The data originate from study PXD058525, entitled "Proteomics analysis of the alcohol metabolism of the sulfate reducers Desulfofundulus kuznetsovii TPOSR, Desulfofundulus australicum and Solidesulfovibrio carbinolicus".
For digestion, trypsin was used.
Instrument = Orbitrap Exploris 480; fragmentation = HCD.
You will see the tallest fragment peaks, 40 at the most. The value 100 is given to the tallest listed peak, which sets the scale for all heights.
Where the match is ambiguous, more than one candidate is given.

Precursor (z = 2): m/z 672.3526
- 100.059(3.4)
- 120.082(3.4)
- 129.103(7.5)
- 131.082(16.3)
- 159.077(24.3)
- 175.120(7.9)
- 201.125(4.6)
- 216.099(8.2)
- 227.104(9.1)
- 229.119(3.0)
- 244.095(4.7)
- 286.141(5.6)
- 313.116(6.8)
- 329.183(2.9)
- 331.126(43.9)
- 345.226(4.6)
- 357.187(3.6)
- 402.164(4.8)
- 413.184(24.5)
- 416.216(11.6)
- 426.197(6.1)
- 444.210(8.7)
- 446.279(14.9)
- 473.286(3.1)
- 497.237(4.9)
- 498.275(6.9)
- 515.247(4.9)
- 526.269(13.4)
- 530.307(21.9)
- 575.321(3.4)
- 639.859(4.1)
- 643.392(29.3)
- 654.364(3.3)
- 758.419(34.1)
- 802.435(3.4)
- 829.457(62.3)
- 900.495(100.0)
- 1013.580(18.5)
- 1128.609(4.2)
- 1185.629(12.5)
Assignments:
y(1): 175.12
y(3): 345.23
y(4): 473.29
y(5): 530.31
y(6): 643.39
y(7): 758.42
y(8): 829.46
y(9): 900.50
y(10): 1013.58
y(11): 1128.61
y(12): 1185.63
b(2): 159.08
b(3): 216.10
b(4): 331.13
b(5): 444.21
b(6): 515.25
b(4)-H2O: 313.12
b(5)-H2O: 426.20
b(6)-H2O: 497.24
a(2): 131.08
a(5): 416.22
int. DI-CO: 201.13
int. DI: 229.12
int. AGD: 244.10
int. GDI: 286.14
Likeliest peptide: SAGDIAADLGQAVR
P(correct): 0.99
Calculated mass: 1342.6841 Da
Share of listed intensity explained: 81%
Cleavages seen: 11 of 13
Protein match: Chemotaxis protein (C3Y92_11460, A0A4P6HKU2)
Position in protein: 228-241